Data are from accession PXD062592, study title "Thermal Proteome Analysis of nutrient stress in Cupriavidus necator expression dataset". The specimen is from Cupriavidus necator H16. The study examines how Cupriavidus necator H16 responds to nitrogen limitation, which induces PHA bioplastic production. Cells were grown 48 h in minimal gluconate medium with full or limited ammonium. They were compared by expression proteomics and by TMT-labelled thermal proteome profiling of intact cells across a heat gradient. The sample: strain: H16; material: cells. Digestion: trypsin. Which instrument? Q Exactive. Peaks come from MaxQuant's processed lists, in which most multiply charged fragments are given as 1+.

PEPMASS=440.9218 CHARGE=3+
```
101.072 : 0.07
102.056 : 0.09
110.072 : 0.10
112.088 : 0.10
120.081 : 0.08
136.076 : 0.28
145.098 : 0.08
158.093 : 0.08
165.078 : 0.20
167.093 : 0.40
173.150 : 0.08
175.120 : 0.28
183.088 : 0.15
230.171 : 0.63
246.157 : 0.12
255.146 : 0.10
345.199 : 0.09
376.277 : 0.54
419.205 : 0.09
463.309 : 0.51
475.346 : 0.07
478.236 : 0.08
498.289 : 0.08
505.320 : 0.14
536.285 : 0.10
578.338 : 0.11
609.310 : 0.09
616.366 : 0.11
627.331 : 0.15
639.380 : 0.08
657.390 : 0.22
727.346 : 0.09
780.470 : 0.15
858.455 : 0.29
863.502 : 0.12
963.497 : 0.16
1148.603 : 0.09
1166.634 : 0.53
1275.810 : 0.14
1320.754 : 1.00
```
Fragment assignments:
- y1+ +K[TMT6plex], 376.277
- y2+ +S, 463.309
- y3+ +D, 578.338
- b5+, 858.455
- b2-NH3+, 498.289
- b3-NH3+, 627.331
- a3+, 616.366
- precursor+, 1320.754
- imm E, 102.056
- imm R-NH3, 112.088
- cleaved tag, 230.171
Rank 1: [TMT6plex]-EREVDSK[TMT6plex]
Confidence: 0.95
Mods: a TMT 6/10/11-plex tag on the N-terminus and a TMT 6/10/11-plex tag on K7 | Formula: C50[13C]8H99N13[15N]2O19 | Calculated mass: 1319.7451 Da | Precursor error: -1.1 ppm | Share of listed intensity explained: 46% | Bond coverage: 3 of 6 | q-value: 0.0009 | Species: Cupriavidus necator | Precursor neutral mass: 1319.744 Da | Order taken from the database: E1-V4